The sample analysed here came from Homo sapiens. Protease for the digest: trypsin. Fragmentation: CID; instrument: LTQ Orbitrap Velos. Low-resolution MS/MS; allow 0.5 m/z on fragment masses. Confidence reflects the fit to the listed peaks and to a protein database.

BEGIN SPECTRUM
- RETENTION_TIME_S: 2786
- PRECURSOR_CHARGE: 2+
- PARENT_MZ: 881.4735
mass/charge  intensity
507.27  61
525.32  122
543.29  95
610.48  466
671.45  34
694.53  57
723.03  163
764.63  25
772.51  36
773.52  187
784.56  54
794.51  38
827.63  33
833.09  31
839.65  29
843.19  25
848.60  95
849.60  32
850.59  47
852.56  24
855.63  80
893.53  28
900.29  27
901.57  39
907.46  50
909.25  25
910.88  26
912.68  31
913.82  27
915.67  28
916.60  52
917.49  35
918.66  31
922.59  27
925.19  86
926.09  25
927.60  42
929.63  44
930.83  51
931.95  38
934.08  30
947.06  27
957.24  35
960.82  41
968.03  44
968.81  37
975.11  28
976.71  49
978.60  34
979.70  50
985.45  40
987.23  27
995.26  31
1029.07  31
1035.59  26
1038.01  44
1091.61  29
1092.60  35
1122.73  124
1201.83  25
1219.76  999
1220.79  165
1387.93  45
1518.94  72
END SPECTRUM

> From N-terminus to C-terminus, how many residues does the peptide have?
The peptide is 18 residues long.

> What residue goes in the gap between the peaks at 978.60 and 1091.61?
The difference is 113.01, which corresponds to leucine or isoleucine (L/I), residue mass 113.08.

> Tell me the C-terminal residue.
Lysine (K)

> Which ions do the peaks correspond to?
y6 = 671.45, y7 = 784.56, y8 = 855.63, y11 = 1122.73, y12 = 1219.76, y12++ = 610.48, y15++ = 723.03, y16++ = 773.52, b9 = 794.51, b10 = 907.46, b11 = 978.60, b12 = 1091.61, b16 = 1518.94, b6-H2O = 525.32, b6 or y5 = 543.29, y12 M+1 = 1220.79

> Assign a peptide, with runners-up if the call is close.
SETGPAPPGLAIQGELPK (99%)

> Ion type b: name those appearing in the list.
b9, b10, b11, b12 and b16.

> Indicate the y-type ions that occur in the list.
y6, y7, y8, y11, y12, y15 and y16.

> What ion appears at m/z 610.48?
What appears at m/z 610.48 is y12++, namely the last 12 residues (PPGLAIQGELPK), charge 2+.

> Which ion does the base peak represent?
The ion y12 gives the peak at m/z 1219.76; it corresponds to the last 12 residues (PPGLAIQGELPK), charge 1+.